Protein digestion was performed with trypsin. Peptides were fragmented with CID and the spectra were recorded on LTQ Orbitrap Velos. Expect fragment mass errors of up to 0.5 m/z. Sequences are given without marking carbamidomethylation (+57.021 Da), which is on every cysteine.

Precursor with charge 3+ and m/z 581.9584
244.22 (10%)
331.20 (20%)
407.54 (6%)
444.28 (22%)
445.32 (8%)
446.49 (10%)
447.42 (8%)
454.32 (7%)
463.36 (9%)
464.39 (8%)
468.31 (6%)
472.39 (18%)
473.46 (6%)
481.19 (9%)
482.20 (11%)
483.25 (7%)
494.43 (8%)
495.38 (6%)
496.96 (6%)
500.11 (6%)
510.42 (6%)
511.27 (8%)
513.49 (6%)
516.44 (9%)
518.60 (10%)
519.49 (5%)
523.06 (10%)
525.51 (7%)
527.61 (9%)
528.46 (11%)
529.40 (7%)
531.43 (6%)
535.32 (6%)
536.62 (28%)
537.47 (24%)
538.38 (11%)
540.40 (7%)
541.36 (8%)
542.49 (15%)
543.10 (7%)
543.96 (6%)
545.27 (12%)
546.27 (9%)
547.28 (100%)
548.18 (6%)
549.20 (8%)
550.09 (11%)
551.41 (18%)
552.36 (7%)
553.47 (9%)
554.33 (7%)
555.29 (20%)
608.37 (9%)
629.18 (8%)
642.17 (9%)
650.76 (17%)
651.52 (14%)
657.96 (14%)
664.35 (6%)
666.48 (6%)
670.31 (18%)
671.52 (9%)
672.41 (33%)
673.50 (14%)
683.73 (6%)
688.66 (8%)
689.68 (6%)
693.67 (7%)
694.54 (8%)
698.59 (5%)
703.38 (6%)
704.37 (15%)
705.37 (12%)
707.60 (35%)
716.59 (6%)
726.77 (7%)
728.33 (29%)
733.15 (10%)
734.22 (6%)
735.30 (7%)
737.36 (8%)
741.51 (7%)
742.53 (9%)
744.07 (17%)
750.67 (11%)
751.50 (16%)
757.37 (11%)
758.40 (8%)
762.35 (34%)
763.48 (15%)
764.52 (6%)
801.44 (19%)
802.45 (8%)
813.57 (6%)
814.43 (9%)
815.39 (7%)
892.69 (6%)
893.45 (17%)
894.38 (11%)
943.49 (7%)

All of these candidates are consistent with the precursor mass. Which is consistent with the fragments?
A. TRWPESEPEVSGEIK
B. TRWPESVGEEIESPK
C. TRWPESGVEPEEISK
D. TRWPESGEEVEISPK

Which one? D, TRWPESGEEVEISPK. The b and y ion matches total 10 for A, 12 for B, 10 for C and 19 for D.

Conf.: 0.99
Interpreted peaks:
y2: 244.22
y3: 331.20
y6: 672.41
y7: 801.44
y9++: 494.43
y13++: 744.07
b4: 541.36
b5: 670.31
b6: 757.37
b7: 814.43
b8: 943.49
b8++: 472.39
b12++: 707.60
y5-H2O: 555.29
y4 or b3: 444.28
b11++ or y12++: 650.76
y6 isotope: 673.50
y7 isotope: 802.45